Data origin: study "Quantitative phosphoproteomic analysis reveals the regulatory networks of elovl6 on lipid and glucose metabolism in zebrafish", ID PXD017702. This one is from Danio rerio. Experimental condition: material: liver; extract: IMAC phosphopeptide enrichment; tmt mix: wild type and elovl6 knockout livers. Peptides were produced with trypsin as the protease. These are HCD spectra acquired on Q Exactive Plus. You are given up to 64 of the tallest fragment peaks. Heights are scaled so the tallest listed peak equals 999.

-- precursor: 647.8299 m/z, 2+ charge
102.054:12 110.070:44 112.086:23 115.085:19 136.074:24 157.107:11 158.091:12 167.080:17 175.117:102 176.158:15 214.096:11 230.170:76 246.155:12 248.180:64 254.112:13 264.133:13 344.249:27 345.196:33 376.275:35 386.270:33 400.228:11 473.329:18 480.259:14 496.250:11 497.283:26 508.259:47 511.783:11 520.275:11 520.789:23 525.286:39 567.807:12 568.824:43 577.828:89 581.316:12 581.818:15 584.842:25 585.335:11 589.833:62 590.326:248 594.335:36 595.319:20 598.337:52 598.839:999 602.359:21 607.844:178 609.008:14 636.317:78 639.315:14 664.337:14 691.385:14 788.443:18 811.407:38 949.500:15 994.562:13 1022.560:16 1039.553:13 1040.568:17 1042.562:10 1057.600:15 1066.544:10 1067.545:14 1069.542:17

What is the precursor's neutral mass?
Take the m/z, subtract 1.00728, multiply what remains by 2, and you get 1293.645 Da.

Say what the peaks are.
175.117 [y1 +R], 246.155 [y2 +A], 496.250 [y4 +SY], 595.319 [y5 +V], 386.270 [b1 +(+229.16)-R], 157.107 [y1-H2O], 158.091 [y1-NH3], 664.337 [y6-H3PO4], 811.407 [y7-H3PO4], 602.359 [b3-H3PO4], 1022.560 [b7-H3PO4], 511.783 [b7-H3PO4++], 598.839 [prec-H3PO4++], 639.315 [prec-NH3++], 112.086 [immonium R-NH3], 136.074 [immonium Y], 230.170 [cleaved tag]

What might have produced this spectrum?
- (+229.16)-RFS(+79.97)VSYAR (prob. 0.99)

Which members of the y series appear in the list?
y1, y2, y4 and y5.

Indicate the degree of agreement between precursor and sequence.
Error +1.4 ppm vs. calculated m/z 647.8290.